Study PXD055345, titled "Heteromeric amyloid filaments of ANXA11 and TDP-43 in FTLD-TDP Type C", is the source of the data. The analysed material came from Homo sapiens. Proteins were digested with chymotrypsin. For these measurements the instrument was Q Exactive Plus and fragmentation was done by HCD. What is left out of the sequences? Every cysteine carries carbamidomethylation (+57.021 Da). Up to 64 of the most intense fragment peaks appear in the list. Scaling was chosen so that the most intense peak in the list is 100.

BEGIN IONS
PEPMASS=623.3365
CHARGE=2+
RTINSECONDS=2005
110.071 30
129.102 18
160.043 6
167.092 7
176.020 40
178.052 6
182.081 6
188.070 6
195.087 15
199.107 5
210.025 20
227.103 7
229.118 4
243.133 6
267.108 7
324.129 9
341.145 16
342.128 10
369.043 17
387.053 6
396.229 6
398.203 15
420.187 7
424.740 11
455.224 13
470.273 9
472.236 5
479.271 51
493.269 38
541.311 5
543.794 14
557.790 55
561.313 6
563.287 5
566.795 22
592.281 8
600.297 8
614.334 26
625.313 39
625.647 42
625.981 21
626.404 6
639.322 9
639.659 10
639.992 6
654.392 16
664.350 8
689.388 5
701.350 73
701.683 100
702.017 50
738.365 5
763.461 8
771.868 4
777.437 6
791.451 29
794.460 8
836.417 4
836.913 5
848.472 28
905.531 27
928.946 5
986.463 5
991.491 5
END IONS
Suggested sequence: RAIEALHGHEL
Est. probability: 99%
Next best: -
PTMs: none | Elemental formula: C54H88N18O16 | Mass error: -3.3 ppm | Matched intensity: 29% | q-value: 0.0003 | Protein: RNA-binding protein 14 (RBM14, Q96PK6) | Location: 50-60 | Species: Homo sapiens | Measured neutral mass: 1244.658 Da
Identified fragments: {"557.790": "b10++", "493.269": "b9++", "110.071": "H immonium", "791.451": "b7", "848.472": "b8", "614.334": "parent-H2O++", "654.392": "b6", "398.203": "y3", "455.224": "y4", "424.740": "b8++", "470.273": "b4", "324.129": "internal GHE", "763.461": "a7", "592.281": "y5", "243.133": "y2-H2O", "396.229": "b7++", "541.311": "b5"}